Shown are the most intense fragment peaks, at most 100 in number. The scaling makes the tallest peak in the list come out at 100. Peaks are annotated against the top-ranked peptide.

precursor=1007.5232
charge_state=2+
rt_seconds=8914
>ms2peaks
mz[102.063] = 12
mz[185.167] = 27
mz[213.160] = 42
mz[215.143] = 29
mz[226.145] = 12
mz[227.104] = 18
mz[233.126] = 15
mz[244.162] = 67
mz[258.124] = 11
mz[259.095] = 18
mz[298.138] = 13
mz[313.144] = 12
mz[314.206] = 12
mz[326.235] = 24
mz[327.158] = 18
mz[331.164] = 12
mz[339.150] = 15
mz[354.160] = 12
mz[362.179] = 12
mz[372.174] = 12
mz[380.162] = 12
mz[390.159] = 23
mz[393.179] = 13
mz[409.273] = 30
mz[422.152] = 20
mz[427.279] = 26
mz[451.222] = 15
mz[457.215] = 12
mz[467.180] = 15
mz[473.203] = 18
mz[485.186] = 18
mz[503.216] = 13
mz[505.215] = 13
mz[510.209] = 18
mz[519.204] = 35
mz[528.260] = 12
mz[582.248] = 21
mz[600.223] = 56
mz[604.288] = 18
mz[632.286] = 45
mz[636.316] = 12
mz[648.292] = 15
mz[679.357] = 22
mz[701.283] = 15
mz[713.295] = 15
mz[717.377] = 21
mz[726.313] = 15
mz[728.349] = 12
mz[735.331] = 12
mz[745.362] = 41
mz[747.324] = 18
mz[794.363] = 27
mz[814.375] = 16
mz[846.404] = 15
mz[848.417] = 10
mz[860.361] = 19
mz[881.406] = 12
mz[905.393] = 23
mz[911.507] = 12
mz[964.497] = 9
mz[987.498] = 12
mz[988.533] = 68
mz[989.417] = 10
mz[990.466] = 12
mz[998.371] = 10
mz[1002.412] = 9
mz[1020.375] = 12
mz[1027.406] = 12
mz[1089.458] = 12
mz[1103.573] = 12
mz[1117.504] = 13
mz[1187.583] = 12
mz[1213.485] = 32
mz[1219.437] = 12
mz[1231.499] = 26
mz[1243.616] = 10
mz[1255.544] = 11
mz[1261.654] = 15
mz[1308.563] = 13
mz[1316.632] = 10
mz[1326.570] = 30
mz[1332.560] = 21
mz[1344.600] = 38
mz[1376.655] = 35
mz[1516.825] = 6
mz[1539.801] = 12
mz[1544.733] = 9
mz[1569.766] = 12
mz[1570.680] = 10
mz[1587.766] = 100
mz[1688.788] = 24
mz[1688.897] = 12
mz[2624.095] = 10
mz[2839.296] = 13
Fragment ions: 185.167 a2+ | 213.160 b2+ | 244.162 y2+ | 314.206 int VIT | 372.174 int EEL | 409.273 b4-H2O+ | 600.223 int PNDGTD | 988.533 y8+ | 1103.573 y9+ | 1187.583 y10-NH3+ | 1243.616 y11-H2O+ | 1261.654 y11+ | 1376.655 y12+ | 1544.733 b14+ | 1569.766 y14-H2O+ | 1587.766 y14+ | 1688.788 y15+
Proposed peptides: {"LVITPNDGTDPYEELIPK": "99%"}
Mods: none
Chemical formula: C91H144N20O31
Error: +0.6 ppm
Measured neutral mass: 2013.032 Da
Order not shown by the fragments: L1-V2, P5-N6, G8-T9, P11-E14, P17-K18

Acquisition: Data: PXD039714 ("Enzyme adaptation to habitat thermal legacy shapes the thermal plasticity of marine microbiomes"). Sample details: organism: marine sediment microbial community; material: marine sediment proteome. Peptides were generated by digestion with trypsin. Data were collected on TripleTOF 5600.